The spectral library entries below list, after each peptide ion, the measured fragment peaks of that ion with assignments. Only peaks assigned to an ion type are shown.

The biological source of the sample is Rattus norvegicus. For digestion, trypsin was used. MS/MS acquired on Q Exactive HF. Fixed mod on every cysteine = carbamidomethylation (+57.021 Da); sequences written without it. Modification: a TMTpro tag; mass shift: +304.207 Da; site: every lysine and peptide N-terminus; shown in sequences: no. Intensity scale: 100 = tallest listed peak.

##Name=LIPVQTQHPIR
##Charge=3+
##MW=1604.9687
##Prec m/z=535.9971
#ProductMz  rel. int.  ion
110.071  51  Imm-H
169.133  10  internal PV-CO
175.119  11  y1
197.128  4  internal PV
305.214  6  tag ion
325.187  5  internal PVQ
368.229  5  y3-NH3
385.256  25  y3
390.304  7  a1
418.298  50  b1
503.387  5  a2
522.315  18  y4
531.382  100  b2
628.435  7  b3
633.347  4  y5-NH3
650.373  12  y5
727.504  17  b4
751.421  33  y6
861.468  4  y7-H2O
862.453  16  y7-NH3
879.479  34  y7
978.548  11  y8
1058.575  5  y9-NH3
1075.601  26  y9
Certainty: very high

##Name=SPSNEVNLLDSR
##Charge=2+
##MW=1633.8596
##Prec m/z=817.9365
#ProductMz  rel. int.  ion
175.119  6  y1
245.124  2  y2-NH3
262.151  58  y2
305.214  5  tag ion
364.251  5  a1
377.178  3  y3
392.246  22  b1
428.177  3  internal PSNE
527.245  2  internal PSNEV
603.346  3  y5
690.374  3  b4
700.362  3  y6-NH3
717.389  3  y6
808.931  4  p-H2O^2
918.484  6  b6
945.499  3  y8
1032.527  8  b7
1059.543  3  y9
1145.612  5  b8
1146.572  3  y10
1226.602  2  y11-NH3
1243.627  32  y11
1373.723  9  b10
1634.865  100  p
Certainty: very high